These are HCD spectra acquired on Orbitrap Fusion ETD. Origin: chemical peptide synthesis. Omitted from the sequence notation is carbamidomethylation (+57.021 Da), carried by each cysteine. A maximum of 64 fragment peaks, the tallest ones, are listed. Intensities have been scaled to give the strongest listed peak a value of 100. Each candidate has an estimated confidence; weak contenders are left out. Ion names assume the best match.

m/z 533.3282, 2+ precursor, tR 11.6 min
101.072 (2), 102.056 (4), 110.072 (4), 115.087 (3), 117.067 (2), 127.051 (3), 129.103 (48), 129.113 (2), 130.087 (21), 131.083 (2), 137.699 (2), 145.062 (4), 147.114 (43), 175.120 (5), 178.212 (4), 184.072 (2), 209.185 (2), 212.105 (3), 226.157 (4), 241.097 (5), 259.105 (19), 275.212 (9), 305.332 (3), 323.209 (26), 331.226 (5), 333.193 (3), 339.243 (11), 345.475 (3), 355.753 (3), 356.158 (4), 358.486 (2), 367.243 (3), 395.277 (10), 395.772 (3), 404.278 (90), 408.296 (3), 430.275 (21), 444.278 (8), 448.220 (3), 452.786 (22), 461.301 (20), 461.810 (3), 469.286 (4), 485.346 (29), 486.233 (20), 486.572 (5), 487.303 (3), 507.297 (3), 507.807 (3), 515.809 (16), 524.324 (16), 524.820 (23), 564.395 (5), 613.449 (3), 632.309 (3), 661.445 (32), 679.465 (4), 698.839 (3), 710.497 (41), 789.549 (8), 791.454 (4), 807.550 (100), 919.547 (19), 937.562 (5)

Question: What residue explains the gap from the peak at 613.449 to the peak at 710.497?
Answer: A residue mass of 97.053, that of proline (P), matches the observed gap of 97.048.

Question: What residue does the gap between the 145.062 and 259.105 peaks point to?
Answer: With a residue mass of 114.043, asparagine (N) matches the gap of 114.043.

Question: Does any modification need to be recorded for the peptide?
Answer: No, none.

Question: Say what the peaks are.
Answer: 117.067 (a2), 127.051 (b2-H2O), 129.103 (y1-H2O), 130.087 (y1-NH3), 145.062 (b2), 147.114 (y1), 212.105 (internal NP), 226.157 (internal PK), 241.097 (b3-H2O), 259.105 (b3), 275.212 (y2), 323.209 (internal PPK), 339.243 (internal KPL), 355.753 (y6^2), 356.158 (b4), 395.772 (y7-NH3^2), 404.278 (y7^2), 452.786 (y8-NH3^2), 461.301 (y8^2), 461.810 (y8^2 M+1), 485.346 (y4), 524.324 (precursor-H2O^2), 524.820 (precursor-NH3^2), 564.395 (internal PKPLK), 613.449 (y5), 661.445 (internal PPKPLK), 710.497 (y6), 791.454 (b8), 807.550 (y7), 919.547 (b9)

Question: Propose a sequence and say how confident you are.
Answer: GSNPPKPLKK (99%)

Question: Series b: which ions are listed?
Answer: b2, b3, b4, b8 and b9.